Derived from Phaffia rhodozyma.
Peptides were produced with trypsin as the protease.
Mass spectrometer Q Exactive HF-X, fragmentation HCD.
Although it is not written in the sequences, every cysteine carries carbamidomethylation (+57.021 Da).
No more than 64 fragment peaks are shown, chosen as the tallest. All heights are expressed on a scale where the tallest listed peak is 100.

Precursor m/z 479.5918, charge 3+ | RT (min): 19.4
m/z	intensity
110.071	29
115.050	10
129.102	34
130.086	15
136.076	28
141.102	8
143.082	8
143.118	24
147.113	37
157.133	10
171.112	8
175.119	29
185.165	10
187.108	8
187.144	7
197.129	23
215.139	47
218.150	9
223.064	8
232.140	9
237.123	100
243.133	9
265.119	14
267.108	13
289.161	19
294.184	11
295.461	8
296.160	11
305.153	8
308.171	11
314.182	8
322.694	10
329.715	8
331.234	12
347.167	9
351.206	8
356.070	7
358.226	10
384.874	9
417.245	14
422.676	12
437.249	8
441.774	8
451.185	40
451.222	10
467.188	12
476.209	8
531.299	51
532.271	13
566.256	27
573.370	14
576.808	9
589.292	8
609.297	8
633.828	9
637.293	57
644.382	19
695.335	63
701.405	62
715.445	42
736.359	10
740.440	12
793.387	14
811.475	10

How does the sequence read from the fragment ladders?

Converting the precursor at m/z 479.5918 (3+) to neutral mass gives 1435.754 Da.

y series (read from the C-terminus; start 19.018, water plus a proton):
y1 175.119: +156.101 = R
y2 289.161: +114.042 = N
y 531.299: +242.138 = a gap consistent with E + L/I, or K + N
y 644.382: +113.083 = L/I
y 701.405: +57.023 = G
Whole peptide (MH+) minus the last y ion: 735.36 = an unresolved gap

Take a proton (1.007) as the start and read the b series from the N-terminus:
b2 171.112: +170.105 = a gap consistent with A + V, or G + L/I
b3 308.171: +137.059 = H
b5 566.256: +258.085 = a gap consistent with E + E
b6 637.293: +71.037 = A
b7 736.359: +99.066 = V
b8 793.387: +57.028 = G

Partial sequence: [170.105 Da]H[258.085 Da]AVGL[242.138 Da]NR. L is written for L/I.

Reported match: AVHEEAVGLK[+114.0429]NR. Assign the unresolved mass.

170.105 Da is AV, whose residues add up to 170.106.
258.085 Da is EE, whose residues add up to 258.085.
242.138 Da is K[+114.0429], whose residues add up to 242.138.
Peptide mass: 1435.753 Da (calculated).

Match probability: 0.99
Ions assigned: 110.071 H immonium | 143.118 a2 | 171.112 b2 | 175.119 y1 | 289.161 y2 | 308.171 b3 | 314.182 y4-NH3^2 | 322.694 y4^2 | 351.206 y5^2 | 467.188 internal HEEA | 531.299 y3 | 566.256 b5 | 609.297 a6 | 633.828 y10^2 | 637.293 b6 | 644.382 y4 | 701.405 y5 | 736.359 b7 | 793.387 b8